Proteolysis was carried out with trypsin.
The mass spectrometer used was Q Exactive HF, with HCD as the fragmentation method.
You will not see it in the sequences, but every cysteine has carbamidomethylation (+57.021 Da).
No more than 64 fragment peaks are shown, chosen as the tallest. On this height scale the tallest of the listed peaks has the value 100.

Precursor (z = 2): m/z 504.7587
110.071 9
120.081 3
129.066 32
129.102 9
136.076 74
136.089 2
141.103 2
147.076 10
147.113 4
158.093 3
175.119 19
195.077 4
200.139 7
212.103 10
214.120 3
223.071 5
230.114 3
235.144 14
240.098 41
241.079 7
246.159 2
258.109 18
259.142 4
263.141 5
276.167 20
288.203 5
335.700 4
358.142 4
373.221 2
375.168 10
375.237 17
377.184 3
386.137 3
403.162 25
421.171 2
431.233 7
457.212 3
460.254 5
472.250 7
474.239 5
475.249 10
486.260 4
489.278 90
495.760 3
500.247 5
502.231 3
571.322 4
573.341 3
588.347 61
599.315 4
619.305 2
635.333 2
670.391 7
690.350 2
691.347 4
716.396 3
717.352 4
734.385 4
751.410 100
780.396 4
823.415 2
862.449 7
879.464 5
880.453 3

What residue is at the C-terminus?
R (arginine).

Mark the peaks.
136.076 is imm. Y; 158.093 is y(1)-NH3; 175.119 is y(1); 214.120 is int(VN); 230.114 is a(2); 235.144 is int(YV-CO); 240.098 is b(2)-H2O; 241.079 is b(2)-NH3; 258.109 is b(2); 259.142 is y(2)-NH3; 263.141 is int(YV); 276.167 is y(2); 375.237 is y(3); 377.184 is int(YVN); 403.162 is b(3)-H2O; 421.171 is b(3); 431.233 is y(7)-H2O^2+; 472.250 is y(4)-NH3; 489.278 is y(4); 502.231 is b(4)-H2O; 571.322 is y(5)-NH3; 588.347 is y(5); 734.385 is y(6)-NH3; 751.410 is y(6); 862.449 is y(7)-NH3; 879.464 is y(7)

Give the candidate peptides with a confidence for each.
EQYVNVTR
Estimated probability: 99%